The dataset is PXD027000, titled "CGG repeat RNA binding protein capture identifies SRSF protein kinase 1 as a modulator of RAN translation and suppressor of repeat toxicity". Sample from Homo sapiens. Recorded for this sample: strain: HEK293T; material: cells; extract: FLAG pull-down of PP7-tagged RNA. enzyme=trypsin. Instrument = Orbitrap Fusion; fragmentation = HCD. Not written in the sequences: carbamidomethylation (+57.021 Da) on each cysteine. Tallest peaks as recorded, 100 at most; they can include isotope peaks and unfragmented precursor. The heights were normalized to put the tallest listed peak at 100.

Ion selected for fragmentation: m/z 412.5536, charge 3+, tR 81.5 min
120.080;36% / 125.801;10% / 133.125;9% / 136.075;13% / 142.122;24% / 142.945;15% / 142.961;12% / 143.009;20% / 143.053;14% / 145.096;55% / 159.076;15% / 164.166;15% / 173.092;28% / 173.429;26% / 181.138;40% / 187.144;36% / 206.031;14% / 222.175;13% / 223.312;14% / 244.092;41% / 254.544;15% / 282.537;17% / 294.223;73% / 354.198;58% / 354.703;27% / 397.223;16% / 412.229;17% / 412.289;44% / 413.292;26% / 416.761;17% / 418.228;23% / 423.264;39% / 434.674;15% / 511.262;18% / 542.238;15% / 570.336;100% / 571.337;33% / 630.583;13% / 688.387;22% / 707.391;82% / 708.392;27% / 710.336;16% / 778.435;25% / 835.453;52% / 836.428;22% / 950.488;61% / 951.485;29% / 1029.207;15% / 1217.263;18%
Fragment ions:
ion	m/z
y(1)	181.14
y(2)	294.22
y(3)	423.26
y(4)	570.34
y(5)	707.39
y(5) 2+	354.20
y(6)	778.44
y(7)	835.45
y(7) 2+	418.23
y(8)	950.49
y(9) 2+	511.26
a(2)	187.14
internal TA-CO	145.10
internal TA	173.09
internal ADG	244.09
immonium F	120.08
y(5) 2+ iso1	354.70
y(4) iso1	571.34
y(5) iso1	708.39
y(8) iso1	951.49
Putative peptide: ITADGAHFELR[Label:13C(6)] 99%
Mods: a heavy SILAC label on R11
Chemical formula: C48[13C]6H84N16O17
Calculated mass: 1234.6402 Da
Cleavages seen: 9 of 10
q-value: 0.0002
Protein match: Calcium homeostasis endoplasmic reticulum protein (CHERP, Q8IWX8)
Precursor neutral mass: 1234.639 Da